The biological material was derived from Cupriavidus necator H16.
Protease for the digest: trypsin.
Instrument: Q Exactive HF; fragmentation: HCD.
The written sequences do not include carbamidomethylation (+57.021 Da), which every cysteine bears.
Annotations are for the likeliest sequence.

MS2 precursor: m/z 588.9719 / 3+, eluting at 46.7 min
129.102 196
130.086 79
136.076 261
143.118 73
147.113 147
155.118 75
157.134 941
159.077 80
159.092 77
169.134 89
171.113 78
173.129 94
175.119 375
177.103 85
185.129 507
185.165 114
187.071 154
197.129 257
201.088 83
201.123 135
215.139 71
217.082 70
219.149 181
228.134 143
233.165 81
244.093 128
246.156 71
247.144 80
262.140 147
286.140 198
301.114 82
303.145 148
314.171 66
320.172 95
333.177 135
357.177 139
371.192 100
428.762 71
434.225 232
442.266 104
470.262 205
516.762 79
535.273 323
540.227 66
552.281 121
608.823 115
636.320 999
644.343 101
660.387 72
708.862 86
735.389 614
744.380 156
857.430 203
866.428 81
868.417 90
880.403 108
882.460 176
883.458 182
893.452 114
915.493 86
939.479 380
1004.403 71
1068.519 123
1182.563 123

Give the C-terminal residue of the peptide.
K = lysine.

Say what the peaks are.
y1-H2O = 129.102 | y1-NH3 = 130.086 | y1 = 147.113 | a2 = 157.134 | internal-EG-CO = 159.077 | internal-VT-CO = 173.129 | b2 = 185.129 | internal-EG = 187.071 | internal-VT = 201.123 | internal-FV-CO = 219.149 | internal-LN = 228.134 | internal-NE = 244.093 | internal-FV = 247.144 | y2 = 262.140 | internal-EGV = 286.140 | internal-NEG = 301.114 | b3 = 314.171 | y3 = 333.177 | internal-LNE = 357.177 | b4 = 371.192 | y4 = 434.225 | a5 = 442.266 | b5 = 470.262 | y5 = 535.273 | y6 = 636.320 | y7 = 735.389 | b9-NH3 = 866.428 | y8 = 882.460 | b9 = 883.458 | y9 = 939.479 | y10 = 1068.519 | y11 = 1182.563

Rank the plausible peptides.
AIEGVLNEGFVTTTADK
Est. probability: 0.99

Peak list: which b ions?
b2, b3, b4, b5 and b9.

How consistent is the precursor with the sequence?
Theoretical m/z = 588.9720, thus error = -0.2 ppm.